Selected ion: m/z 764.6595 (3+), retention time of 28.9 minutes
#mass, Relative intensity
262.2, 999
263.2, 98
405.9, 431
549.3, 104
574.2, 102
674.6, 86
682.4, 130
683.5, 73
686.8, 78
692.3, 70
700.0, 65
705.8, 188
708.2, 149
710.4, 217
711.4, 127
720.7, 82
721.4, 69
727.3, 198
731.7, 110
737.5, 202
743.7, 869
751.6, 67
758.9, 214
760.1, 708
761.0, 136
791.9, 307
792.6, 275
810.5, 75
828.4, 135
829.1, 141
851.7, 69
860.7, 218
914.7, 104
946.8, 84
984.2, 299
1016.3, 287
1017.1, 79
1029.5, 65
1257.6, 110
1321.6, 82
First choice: LGTEGDHPSYM(+15.99)YDGYRGDSR (90%)
PTMs: oxidation on M11
Calculated monoisotopic mass: 2290.9549 Da
Error: +0.8 ppm
Matched intensity: 59%
Protein: Uncharacterized protein (TGME49_258090, S8GBZ2)
Organism: Toxoplasma gondii
Measured neutral mass: 2290.957 Da
Residues the ladder does not order: G5-D6, Y10-D13, G14-D18, S19-R20
Matched peaks: y2 262.2 | y12++ 743.7 | y7++ 405.9 | y13++ 791.9 | b18++ 1016.3 | y14++ 860.7 | b7 710.4 | p-H2O+++ 758.9 | y19+++ 727.3 | y18+++ 708.2 | a7 682.4 | b7 isotope 711.4 | y14+++ 574.2 | y17+++ 674.6 | y16++ 946.8 | y7 810.5 | b7-H2O 692.3 | y11++ 700.0 | a10 1029.5

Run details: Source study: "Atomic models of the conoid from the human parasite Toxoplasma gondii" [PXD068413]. This sample is of Toxoplasma gondii origin. Isolated conoid preparation run on 12% Bis-Tris SDS-PAGE, lanes cut into three sections and pooled, in-gel trypsin digestion; 2 h gradient on C18 CSH nanocolumn, Orbitrap Eclipse OT-IT-HCD. Peptides were generated by digestion with trypsin. Run on Orbitrap Eclipse. MS2 resolution: low (0.5 m/z tolerance).